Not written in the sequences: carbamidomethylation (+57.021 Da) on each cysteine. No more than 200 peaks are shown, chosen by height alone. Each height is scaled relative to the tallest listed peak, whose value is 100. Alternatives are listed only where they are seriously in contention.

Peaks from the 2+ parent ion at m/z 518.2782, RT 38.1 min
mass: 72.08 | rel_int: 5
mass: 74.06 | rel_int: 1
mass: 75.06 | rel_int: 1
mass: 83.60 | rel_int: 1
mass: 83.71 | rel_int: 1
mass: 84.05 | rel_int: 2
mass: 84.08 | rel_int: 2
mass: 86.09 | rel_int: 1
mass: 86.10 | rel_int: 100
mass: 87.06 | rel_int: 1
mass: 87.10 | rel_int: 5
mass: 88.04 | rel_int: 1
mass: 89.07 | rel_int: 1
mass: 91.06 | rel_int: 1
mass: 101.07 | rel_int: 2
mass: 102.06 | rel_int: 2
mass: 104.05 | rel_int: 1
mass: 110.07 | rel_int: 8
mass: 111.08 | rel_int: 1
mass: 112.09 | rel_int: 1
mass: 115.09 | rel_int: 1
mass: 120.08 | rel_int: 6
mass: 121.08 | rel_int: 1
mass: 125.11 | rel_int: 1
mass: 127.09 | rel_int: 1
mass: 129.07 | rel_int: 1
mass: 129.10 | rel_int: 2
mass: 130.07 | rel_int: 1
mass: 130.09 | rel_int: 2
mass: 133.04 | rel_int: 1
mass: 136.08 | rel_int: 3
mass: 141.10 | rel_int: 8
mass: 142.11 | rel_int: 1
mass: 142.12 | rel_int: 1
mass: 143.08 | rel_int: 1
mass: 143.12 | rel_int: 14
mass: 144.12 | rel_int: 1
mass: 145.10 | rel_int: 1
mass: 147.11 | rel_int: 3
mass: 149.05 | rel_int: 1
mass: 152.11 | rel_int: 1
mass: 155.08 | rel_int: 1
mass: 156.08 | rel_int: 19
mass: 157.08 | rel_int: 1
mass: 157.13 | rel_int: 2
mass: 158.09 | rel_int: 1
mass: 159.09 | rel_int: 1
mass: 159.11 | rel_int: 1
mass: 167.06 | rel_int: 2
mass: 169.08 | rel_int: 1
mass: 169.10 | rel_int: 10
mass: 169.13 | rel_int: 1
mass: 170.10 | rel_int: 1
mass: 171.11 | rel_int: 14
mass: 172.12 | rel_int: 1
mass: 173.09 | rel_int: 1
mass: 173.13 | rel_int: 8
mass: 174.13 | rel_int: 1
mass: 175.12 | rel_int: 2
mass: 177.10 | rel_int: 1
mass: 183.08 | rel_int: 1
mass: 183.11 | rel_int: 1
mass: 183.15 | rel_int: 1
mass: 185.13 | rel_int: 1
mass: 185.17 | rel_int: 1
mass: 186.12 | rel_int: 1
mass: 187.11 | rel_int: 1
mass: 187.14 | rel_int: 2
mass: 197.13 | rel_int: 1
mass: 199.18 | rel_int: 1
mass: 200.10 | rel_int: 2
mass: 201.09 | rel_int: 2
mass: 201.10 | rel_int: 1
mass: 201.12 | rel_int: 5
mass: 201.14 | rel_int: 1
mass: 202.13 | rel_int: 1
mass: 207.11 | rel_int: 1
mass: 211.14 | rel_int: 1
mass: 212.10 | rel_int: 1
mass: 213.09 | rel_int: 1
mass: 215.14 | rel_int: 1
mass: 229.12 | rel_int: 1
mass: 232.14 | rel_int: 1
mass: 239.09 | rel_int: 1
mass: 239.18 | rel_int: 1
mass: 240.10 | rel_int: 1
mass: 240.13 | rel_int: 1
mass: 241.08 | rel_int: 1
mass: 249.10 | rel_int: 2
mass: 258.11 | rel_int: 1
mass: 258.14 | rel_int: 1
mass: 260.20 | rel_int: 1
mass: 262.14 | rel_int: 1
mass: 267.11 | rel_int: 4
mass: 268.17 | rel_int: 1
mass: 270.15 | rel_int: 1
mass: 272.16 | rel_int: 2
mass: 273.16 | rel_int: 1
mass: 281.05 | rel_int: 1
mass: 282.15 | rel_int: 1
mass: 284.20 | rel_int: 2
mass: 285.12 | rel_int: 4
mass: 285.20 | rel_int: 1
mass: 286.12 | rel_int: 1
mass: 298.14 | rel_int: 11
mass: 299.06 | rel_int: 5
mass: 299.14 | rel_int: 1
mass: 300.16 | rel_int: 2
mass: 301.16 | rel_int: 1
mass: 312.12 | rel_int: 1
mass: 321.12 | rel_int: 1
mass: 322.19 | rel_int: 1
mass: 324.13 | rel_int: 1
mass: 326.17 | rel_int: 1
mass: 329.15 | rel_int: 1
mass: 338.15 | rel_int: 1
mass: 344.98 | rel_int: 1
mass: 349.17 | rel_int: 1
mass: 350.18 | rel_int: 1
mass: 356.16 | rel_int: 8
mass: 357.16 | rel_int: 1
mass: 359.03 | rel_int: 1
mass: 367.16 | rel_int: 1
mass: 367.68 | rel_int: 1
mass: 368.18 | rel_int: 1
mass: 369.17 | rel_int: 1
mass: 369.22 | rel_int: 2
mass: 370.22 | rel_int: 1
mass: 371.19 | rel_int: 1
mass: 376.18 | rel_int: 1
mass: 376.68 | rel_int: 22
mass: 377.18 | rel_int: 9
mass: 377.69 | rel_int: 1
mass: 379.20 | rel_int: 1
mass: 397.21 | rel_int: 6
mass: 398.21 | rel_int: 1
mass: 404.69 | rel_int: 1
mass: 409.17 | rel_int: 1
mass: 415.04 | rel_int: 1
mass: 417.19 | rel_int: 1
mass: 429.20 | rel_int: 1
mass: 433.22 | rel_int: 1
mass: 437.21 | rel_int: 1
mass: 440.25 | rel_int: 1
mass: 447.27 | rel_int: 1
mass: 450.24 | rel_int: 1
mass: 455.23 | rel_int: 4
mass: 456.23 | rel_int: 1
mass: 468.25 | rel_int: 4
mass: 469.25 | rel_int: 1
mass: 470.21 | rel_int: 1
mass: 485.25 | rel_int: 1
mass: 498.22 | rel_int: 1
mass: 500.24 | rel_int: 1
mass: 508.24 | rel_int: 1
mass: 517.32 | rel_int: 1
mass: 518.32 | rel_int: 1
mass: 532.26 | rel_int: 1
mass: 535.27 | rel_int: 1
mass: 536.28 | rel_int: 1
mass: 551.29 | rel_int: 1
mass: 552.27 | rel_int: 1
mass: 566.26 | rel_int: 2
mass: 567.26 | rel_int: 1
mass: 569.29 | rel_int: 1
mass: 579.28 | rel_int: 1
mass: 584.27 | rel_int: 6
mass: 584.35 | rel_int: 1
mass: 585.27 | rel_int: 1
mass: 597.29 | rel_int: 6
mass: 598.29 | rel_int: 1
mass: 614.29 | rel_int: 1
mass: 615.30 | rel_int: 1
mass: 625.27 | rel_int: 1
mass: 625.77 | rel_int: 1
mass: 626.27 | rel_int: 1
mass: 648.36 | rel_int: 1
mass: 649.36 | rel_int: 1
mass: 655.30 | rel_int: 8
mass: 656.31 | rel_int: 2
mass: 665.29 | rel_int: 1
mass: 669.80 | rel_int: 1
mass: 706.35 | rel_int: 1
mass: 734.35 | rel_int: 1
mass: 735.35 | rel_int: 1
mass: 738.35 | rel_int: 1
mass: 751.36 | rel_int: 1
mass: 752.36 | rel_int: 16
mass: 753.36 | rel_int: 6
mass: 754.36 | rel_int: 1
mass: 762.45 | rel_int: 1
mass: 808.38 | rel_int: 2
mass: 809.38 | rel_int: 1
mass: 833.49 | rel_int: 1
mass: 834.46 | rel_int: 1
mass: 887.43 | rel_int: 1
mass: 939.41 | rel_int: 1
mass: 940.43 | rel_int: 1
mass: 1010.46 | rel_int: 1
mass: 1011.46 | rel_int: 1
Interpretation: GLIPAEVAEH
Reliability: confident
Observed mass: 1034.542 Da | Peptide ends: one end was not made by the enzyme
Peak identities: 156.08 [y1+], 285.12 [y2+], 356.16 [y3+], 455.23 [y4+], 584.27 [y5+], 655.30 [y6+], 752.36 [y7+], 376.68 [y7++], 433.22 [y8++], 171.11 [b2+], 284.20 [b3+], 267.11 [y2-H2O+], 338.15 [y3-H2O+], 437.21 [y4-H2O+], 566.26 [y5-H2O+], 734.35 [y7-H2O+], 367.68 [y7-H2O++], 143.12 [a2+], 141.10 [int. PA-CO], 169.10 [int. PA], 173.09 [int. AE-CO], 183.08 [int. AE-H2O], 183.15 [int. IP-CO], 201.09 [int. AE], 201.12 [int. EV-CO], 211.14 [int. IP], 229.12 [int. EV], 282.15 [int. AEV-H2O], 298.14 [int. PAE], 300.16 [int. AEV], 371.19 [int. AEVA], 397.21 [int. PAEV], 429.20 [int. EVAE], 468.25 [int. PAEVA], 597.29 [int. PAEVAE], 72.08 [immonium V], 84.05 [immonium E-H2O], 86.10 [immonium L/I], 102.06 [immonium E], 110.07 [immonium H], 87.10 [immonium L/I M+1], 111.08 [immonium H M+1], 142.11 [int. PA-CO M+1], 144.12 [a2+ M+1], 157.08 [y1+ M+1], 170.10 [int. PA M+1], 172.12 [b2+ M+1], 202.13 [int. EV-CO M+1], 285.20 [b3+ M+1], 286.12 [y2+ M+1], 299.14 [int. PAE M+1], 301.16 [int. AEV M+1], 357.16 [y3+ M+1], 368.18 [y7-H2O++ M+1], 377.18 [y7++ M+1], 377.69 [y7++ M+2], 398.21 [int. PAEV M+1], 456.23 [y4+ M+1], 469.25 [int. PAEVA M+1], 567.26 [y5-H2O+ M+1], 585.27 [y5+ M+1], 598.29 [int. PAEVAE M+1], 656.31 [y6+ M+1], 735.35 [y7-H2O+ M+1], 753.36 [y7+ M+1], 754.36 [y7+ M+2]

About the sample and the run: Digestion of the proteins employed trypsin. Dissociation method: HCD.